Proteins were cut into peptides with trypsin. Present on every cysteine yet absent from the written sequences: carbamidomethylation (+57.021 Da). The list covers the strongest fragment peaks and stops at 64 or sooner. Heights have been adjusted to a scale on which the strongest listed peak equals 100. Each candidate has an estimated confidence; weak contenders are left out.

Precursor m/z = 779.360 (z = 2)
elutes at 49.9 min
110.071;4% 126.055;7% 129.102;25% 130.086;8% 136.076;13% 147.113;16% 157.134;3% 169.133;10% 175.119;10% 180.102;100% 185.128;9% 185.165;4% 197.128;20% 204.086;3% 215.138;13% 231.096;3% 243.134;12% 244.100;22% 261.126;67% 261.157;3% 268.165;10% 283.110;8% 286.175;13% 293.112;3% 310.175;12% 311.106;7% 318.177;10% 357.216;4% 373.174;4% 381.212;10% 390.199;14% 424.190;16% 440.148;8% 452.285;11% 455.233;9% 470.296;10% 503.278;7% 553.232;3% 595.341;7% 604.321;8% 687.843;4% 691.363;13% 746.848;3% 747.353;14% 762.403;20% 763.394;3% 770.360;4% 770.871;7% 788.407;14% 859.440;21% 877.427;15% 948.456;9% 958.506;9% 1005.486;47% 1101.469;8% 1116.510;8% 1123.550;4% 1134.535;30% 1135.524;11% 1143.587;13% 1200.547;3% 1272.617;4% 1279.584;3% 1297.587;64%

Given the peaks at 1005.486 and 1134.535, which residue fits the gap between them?
The two peaks differ by 129.049; this matches glutamate (E), residue mass 129.043.

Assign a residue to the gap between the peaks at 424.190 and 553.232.
The gap amounts to 129.042; the matching residue is glutamate (E) at residue mass 129.043.

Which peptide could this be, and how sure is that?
{"IM[Oxidation]YEGADASTLNEK": "99%"}

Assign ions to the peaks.
147.113 = y1 +K; 390.199 = y3 +NE; 503.278 = y4 +L; 604.321 = y5 +T; 691.363 = y6 +S; 762.403 = y7 +A; 877.427 = y8 +D; 948.456 = y9 +A; 1005.486 = y10 +G; 1134.535 = y11 +E; 1297.587 = y12 +Y; 261.126 = b2 +IM[Oxidation]; 424.190 = b3 +Y; 553.232 = b4 +E; 129.102 = y1-H2O; 130.086 = y1-NH3; 373.174 = y3-NH3; 1116.510 = y11-H2O; 1279.584 = y12-H2O; 197.128 = b2-CH4SO; 770.360 = p-H2O(2+); 215.138 = int. TL; 283.110 = int. M[Oxidation]Y-CO; 293.112 = int. YE; 311.106 = int. M[Oxidation]Y; 440.148 = int. M[Oxidation]YE; 136.076 = Y immonium

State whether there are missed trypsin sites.
There are none.

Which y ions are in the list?
y1, y3, y4, y5, y6, y7, y8, y9, y10, y11 and y12.

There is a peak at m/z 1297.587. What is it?
That's y12 at m/z 1297.587, in other words the last 12 residues (YEGADASTLNEK), charge 1+.

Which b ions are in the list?
b2, b3 and b4.